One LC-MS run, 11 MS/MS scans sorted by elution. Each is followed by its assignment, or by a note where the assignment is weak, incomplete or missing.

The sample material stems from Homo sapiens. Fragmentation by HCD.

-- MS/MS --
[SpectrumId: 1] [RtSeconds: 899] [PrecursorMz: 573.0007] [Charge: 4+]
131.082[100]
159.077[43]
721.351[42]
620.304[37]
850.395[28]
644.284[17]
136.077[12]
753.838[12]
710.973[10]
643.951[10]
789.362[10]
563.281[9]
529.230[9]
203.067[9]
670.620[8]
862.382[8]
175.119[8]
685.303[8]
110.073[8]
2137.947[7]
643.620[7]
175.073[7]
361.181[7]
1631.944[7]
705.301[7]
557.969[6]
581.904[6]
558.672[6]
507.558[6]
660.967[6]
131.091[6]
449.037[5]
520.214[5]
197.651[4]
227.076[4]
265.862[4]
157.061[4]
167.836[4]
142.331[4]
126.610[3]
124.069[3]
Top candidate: SASDSTYAHGNGYQETGGGHHR 90%
Elemental formula: C93H133N33O36
Explained intensity: 74%
Cleavages seen: 9 of 21
Explained peaks: Imm-H 110.07, a2 131.08, Imm-Y 136.08, b2 159.08, internal-SD-28 175.07, y1 175.12, internal-SD 203.07, y7^2 361.18, y5 563.28, y6 620.30, y18^3 643.62, y18^3 isotope 643.95, y18^3 2nd isotope 644.28, y13^2 685.30, y20^3 710.97, y7 721.35, y14^2 753.84, y8 850.40

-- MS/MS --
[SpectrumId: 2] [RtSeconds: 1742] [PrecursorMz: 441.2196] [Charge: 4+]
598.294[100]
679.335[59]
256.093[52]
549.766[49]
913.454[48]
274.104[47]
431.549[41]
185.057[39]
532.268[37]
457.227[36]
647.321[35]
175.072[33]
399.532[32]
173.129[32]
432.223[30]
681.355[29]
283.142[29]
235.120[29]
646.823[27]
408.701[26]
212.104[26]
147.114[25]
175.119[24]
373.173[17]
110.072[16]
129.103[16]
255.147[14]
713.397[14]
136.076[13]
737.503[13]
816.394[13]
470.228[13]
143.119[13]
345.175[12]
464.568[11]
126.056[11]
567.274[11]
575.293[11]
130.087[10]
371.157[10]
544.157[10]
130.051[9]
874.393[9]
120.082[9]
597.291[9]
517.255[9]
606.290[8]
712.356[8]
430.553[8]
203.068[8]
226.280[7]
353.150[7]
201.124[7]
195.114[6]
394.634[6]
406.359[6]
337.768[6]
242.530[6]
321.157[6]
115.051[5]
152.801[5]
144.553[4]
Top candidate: DSAVPPPGGAPHFGHYR 99%
Elemental formula: C80H112N24O22
Explained intensity: 68%
Cleavages seen: 11 of 16
Explained peaks: Imm-H 110.07, internal-GG 115.05, Imm-F 120.08, Imm-Y 136.08, a2 175.07, y1 175.12, b2-18 185.06, internal-PP 195.11, b2 203.07, internal-PGG 212.10, internal-PH 235.12, b3-18 256.09, b3 274.10, internal-PGGA 283.14, y2-17 321.16, b4 373.17, y6^2 408.70, y12^3 431.55, y7^2 457.23, b5 470.23, internal-PGGAPH 517.26, y4 532.27, y10^2 549.77, b6 567.27, y11^2 598.29, y12^2 646.82, y12^2 isotope 647.32, y5 679.34, y6 816.39, y7 913.45

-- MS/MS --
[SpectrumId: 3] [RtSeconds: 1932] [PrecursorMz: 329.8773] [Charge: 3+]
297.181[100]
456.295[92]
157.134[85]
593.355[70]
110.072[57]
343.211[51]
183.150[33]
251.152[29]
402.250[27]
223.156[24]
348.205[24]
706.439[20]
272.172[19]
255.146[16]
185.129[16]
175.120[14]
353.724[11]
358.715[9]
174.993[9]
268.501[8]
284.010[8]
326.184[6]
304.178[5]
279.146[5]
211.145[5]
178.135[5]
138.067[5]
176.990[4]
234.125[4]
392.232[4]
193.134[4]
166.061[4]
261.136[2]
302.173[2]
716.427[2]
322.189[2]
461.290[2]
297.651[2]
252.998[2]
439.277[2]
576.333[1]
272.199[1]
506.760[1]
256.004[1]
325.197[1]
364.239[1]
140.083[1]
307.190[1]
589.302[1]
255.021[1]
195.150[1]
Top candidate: ALPLHIAPR 99%
Elemental formula: C46H78N14O10
Explained intensity: 89%
Cleavages seen: 7 of 8
Explained peaks: Imm-H 110.07, a2 157.13, y1 175.12, internal-LP-28 183.15, b2 185.13, internal-LP 211.15, internal-LH-28 223.16, internal-LH 251.15, y2-17 255.15, y7^3 268.50, y2 272.17, y5^2 297.18, internal-HIA 322.19, y3-17 326.18, y3 343.21, internal-PLH 348.21, y6^2 353.72, y7^2 402.25, y4 456.30, internal-LPLH 461.29, y5-17 576.33, y5 593.36, y6 706.44

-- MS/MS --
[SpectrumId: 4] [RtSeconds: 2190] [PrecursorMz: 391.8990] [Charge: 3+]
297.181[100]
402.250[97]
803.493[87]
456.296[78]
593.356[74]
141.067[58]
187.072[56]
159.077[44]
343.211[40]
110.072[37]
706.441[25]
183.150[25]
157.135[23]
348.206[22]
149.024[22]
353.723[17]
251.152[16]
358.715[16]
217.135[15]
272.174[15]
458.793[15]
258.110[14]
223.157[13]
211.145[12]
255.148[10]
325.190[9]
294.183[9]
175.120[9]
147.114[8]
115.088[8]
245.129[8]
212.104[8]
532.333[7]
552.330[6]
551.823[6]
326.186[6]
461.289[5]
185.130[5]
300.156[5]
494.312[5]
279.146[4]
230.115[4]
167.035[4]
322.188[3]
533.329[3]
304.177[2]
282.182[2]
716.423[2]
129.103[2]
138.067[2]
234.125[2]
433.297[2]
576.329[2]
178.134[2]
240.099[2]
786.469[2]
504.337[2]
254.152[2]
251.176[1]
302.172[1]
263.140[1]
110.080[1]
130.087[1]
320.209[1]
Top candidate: ADALPLHIAPR 99%
Elemental formula: C53H88N16O14
Explained intensity: 81%
Cleavages seen: 10 of 10
Explained peaks: Imm-H 110.07, internal-AL-28 157.14, a2 159.08, y1 175.12, internal-LP-28 183.15, internal-AL 185.13, b2 187.07, internal-LP 211.15, internal-LH-28 223.16, a3 230.12, b3-18 240.10, internal-LH 251.15, y2-17 255.15, b3 258.11, y2 272.17, internal-ALP 282.18, y5^2 297.18, internal-DAL 300.16, internal-HIA 322.19, y3-17 326.19, y3 343.21, internal-PLH 348.21, y6^2 353.72, y7^2 402.25, y4 456.30, y8^2 458.79, internal-LPLH 461.29, y9^2 494.31, y10^2 551.82, y10^2 isotope 552.33, y5-17 576.33, y5 593.36, y6 706.44, y7-17 786.47, y7 803.49

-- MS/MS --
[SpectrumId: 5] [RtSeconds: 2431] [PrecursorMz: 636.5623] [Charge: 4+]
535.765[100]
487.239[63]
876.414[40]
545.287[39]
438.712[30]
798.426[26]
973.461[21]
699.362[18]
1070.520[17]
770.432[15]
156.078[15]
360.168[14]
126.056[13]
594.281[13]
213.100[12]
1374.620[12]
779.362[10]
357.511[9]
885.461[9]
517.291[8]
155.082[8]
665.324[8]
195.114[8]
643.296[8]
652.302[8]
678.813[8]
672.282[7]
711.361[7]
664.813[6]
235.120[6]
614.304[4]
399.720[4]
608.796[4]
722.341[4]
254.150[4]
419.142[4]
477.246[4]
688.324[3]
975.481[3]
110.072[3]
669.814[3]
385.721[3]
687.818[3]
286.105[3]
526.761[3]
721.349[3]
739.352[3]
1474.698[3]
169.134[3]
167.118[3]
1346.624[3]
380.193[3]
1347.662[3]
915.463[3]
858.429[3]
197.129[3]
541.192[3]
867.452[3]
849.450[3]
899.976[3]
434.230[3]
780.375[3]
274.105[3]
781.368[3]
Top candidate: SRGPFPGVSTDDSAVPPPGGAPHFGH 99%
Elemental formula: C113H163N33O35
Explained intensity: 85%
Cleavages seen: 16 of 25
Explained peaks: Imm-H 110.07, internal-GP 155.08, y1 156.08, internal-PP-28 167.12, internal-VP-28 169.13, internal-PP 195.11, internal-VP 197.13, y2 213.10, internal-PH 235.12, internal-PGV 254.15, internal-DSA 274.11, y11^3 357.51, y3 360.17, internal-PPGGA 380.19, b8^2 399.72, internal-STDD 419.14, b9-18^2 434.23, y9^2 438.71, internal-PPPGGA 477.25, y10^2 487.24, a5 517.29, y11^2 535.77, b5 545.29, y5 594.28, b13-18^2 643.30, b13^2 652.30, y6 665.32, b14-18^2 678.81, b14^2 687.82, b14^2 isotope 688.32, b7 699.36, y7 722.34, a8 770.43, y8 779.36, b8 798.43, b9-18 867.45, y9 876.41, b9 885.46, y10 973.46, b21^2 975.48, y11 1070.52

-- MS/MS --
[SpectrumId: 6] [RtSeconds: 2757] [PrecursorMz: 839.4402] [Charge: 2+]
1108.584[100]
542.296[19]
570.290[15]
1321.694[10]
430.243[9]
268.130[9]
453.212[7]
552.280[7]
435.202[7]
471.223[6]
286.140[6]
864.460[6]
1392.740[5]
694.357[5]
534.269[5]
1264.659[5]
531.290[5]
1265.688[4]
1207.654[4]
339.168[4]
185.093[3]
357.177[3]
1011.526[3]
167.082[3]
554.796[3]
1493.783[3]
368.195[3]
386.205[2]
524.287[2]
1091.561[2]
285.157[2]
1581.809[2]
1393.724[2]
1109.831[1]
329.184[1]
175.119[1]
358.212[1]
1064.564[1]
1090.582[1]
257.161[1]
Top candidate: PSTAGGVPFGLYTPASR 99%
Elemental formula: C76H116N20O23
Explained intensity: 89%
Cleavages seen: 12 of 16
Explained peaks: b2-18 167.08, y1 175.12, b2 185.09, b3-18 268.13, internal-AGGV 285.16, b3 286.14, a4 329.18, b4-18 339.17, b4 357.18, y4 430.24, b6-18 453.21, b6 471.22, y5 531.29, a7 542.30, b7-18 552.28, y10^2 554.80, b7 570.29, y6 694.36, y8 864.46, y9 1011.53, y10-18 1090.58, y10-17 1091.56, y10 1108.58, y11 1207.65, y12 1264.66, y13 1321.69, y14 1392.74, y15 1493.78

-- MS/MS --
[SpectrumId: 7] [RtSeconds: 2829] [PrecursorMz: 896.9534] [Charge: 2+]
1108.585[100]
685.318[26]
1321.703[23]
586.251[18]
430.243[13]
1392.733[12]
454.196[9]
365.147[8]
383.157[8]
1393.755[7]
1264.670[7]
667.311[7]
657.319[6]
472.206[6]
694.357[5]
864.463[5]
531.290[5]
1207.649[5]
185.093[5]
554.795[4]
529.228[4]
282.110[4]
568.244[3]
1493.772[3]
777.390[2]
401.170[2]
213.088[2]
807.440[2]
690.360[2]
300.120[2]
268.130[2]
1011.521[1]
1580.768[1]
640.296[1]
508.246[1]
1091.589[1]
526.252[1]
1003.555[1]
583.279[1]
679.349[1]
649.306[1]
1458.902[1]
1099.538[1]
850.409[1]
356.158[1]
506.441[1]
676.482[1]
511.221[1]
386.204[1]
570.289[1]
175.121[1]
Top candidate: DPSTAGGVPFGLYTPASR 99%
Elemental formula: C80H121N21O26
Explained intensity: 88%
Cleavages seen: 14 of 17
Explained peaks: y1 175.12, a2 185.09, b2 213.09, b3-18 282.11, b3 300.12, b4-18 383.16, b4 401.17, y4 430.24, b5-18 454.20, b5 472.21, b6-18 511.22, b6 529.23, y5 531.29, y10^2 554.80, b7-18 568.24, b7 586.25, a8 657.32, b8-18 667.31, internal-PFGLYT 679.35, b8 685.32, y6 694.36, y7 807.44, y8 864.46, y9 1011.52, b12 1099.54, y10 1108.59, y11 1207.65, y12 1264.67, y13 1321.70, y14 1392.73, y15 1493.77

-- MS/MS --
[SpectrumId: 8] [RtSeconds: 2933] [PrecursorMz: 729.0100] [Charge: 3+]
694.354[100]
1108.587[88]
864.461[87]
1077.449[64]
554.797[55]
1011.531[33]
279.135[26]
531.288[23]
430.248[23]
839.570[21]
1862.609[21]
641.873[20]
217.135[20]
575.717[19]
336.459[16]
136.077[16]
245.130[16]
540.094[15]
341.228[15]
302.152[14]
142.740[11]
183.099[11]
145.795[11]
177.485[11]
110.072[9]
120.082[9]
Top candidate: GM[+15.9949]GMDPSTAGGVPFGLYTPASR 45%; or GMGM[+15.9949]DPSTAGGVPFGLYTPASR 45%
The doubt is over which residue is modified.
Explained peaks, taking the likeliest candidate: Imm-F 120.08, Imm-Y 136.08, y2-17 245.13, internal-PFG 302.15, y4 430.25, y5 531.29, y10^2 554.80, y6 694.35, y8 864.46, y9 1011.53, b12 1077.45, y10 1108.59

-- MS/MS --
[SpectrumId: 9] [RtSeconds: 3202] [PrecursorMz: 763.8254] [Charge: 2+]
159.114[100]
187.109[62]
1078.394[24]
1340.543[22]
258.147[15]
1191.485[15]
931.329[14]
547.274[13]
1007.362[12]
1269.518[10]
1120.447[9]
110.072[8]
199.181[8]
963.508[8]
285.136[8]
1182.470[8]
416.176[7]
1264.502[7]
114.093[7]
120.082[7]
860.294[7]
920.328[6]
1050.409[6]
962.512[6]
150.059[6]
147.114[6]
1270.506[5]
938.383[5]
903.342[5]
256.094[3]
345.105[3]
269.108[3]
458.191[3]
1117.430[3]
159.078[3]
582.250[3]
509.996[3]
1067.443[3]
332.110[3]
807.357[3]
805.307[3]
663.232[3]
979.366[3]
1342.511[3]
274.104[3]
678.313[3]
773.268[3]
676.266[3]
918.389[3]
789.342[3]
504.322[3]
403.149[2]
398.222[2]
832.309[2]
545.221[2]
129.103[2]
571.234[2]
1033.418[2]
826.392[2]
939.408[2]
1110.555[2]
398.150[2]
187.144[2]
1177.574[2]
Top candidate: SVASDEMEMHFIM 99%
Elemental formula: C64H99N15O22S3
Explained intensity: 62%
Cleavages seen: 10 of 12
Explained peaks: Imm-H 110.07, Imm-F 120.08, y1 150.06, internal-AS 159.08, a2 159.11, b2 187.11, internal-ASD-18 256.09, b3 258.15, internal-MH 269.11, internal-ASD 274.10, internal-HF 285.14, internal-SDE 332.11, internal-EMH 398.15, internal-HFI 398.22, internal-ASDE 403.15, internal-MHF 416.18, internal-EMHF 545.22, y4 547.27, b6-18 571.23, y5 678.31, y6-18 789.34, y6 807.36, y8 1067.44, b10 1117.43, y9 1182.47, b11 1264.50, y10 1269.52, y11 1340.54

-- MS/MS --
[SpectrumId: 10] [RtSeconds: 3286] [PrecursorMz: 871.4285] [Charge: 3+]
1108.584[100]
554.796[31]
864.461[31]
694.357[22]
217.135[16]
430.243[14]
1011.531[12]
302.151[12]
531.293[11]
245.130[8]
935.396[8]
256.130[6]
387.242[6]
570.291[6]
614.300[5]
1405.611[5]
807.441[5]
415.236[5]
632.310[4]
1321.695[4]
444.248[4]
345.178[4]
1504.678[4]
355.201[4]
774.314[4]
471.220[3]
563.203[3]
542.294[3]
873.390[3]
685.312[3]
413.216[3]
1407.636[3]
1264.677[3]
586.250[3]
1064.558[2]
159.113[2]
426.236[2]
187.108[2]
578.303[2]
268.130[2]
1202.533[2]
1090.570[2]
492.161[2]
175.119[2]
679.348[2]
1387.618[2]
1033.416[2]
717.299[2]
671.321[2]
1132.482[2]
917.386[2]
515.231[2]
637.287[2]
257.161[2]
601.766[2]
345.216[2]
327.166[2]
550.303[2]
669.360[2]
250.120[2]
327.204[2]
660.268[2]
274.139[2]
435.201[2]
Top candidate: VSSVAGMGMDPSTAGGVPFGLYTPASR 99%
Elemental formula: C113H178N30O37S2
Explained intensity: 84%
Cleavages seen: 16 of 26
Explained peaks: a2 159.11, y1 175.12, b2 187.11, internal-PF-28 217.14, internal-PF 245.13, b3-18 256.13, b3 274.14, internal-PFG 302.15, internal-SSVA 345.18, b4-18 355.20, y4-17 413.22, internal-PFGL 415.24, b5-18 426.24, y4 430.24, b5 444.25, internal-PSTAGG 471.22, y5 531.29, y10^2 554.80, internal-PFGLY 578.30, b7-18 614.30, b7 632.31, b8-18 671.32, internal-PFGLYT 679.35, y6 694.36, y7 807.44, y8 864.46, b10-18 917.39, b10 935.40, y9 1011.53, y10-18 1090.57, y10 1108.58, b13-18 1202.53, y12 1264.68, y13 1321.70, b16-18 1387.62, b16 1405.61, b17 1504.68

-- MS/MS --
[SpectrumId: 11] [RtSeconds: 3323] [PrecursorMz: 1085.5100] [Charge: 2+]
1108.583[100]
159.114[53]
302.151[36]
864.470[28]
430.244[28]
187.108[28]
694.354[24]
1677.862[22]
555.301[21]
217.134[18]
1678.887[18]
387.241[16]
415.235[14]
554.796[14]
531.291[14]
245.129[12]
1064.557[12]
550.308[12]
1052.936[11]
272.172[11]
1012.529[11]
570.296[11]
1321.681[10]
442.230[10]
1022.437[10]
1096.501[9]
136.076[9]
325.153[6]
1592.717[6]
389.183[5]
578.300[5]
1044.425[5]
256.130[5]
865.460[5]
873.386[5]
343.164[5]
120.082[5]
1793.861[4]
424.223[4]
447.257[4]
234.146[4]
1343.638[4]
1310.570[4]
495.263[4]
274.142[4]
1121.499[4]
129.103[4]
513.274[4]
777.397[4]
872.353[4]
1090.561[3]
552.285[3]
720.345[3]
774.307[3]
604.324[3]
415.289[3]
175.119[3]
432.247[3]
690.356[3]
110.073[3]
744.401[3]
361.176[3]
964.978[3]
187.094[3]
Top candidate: [+42.0106]-MGM[+15.9949]DPSTAGGVPFGLYTPASR 45%; or [+42.0106]-M[+15.9949]GMDPSTAGGVPFGLYTPASR 45%
The doubt is over which residue is modified.
Explained peaks, taking the likeliest candidate: Imm-F 120.08, Imm-Y 136.08, y1 175.12, y2-17 245.13, internal-PAS 256.13, internal-PFG 302.15, internal-PFGL 415.24, y4 430.24, y5-18 513.27, y5 531.29, y10^2 554.80, internal-PFGLY 578.30, y11^2 604.32, y6 694.35, y8 864.47, b11-18 1044.43, y10-18 1090.56, y10 1108.58, y13 1321.68, y17 1677.86